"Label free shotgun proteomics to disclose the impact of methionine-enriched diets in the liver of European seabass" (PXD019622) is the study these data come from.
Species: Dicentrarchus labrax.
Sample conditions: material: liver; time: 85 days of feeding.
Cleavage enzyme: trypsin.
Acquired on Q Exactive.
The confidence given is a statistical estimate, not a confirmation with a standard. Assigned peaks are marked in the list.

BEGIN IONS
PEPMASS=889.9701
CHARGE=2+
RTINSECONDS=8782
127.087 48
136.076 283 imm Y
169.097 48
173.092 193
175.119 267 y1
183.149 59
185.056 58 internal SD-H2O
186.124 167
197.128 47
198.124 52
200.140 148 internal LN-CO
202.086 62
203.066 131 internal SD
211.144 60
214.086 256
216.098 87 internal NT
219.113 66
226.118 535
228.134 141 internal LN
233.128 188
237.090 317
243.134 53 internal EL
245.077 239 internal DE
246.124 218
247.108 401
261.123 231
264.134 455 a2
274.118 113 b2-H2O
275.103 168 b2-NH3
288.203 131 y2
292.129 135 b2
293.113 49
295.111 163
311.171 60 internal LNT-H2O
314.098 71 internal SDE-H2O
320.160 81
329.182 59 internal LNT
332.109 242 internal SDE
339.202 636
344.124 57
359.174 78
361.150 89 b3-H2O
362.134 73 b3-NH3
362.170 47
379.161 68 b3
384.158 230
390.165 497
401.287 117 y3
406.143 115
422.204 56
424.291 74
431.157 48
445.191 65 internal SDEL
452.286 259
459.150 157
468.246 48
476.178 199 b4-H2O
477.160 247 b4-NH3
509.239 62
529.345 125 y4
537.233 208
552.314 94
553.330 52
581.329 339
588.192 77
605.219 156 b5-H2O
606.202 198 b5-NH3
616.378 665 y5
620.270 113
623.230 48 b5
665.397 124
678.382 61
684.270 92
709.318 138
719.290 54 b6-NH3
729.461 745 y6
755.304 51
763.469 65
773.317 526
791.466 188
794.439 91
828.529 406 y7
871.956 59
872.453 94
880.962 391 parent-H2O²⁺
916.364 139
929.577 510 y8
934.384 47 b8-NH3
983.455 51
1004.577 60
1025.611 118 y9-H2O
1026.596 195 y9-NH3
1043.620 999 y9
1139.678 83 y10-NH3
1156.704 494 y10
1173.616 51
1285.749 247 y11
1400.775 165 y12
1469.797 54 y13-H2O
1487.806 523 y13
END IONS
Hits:
- QYSDELNTVISQLLR | firm
PTMs: none
Error: +2.6 ppm
Intensity explained: 55%
Cleavages seen: 13 of 14
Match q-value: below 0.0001
Protein match: PX domain-containing protein (snx4, A0A8C4EZA6)
Residues whose order the peaks leave open: Q1-Y2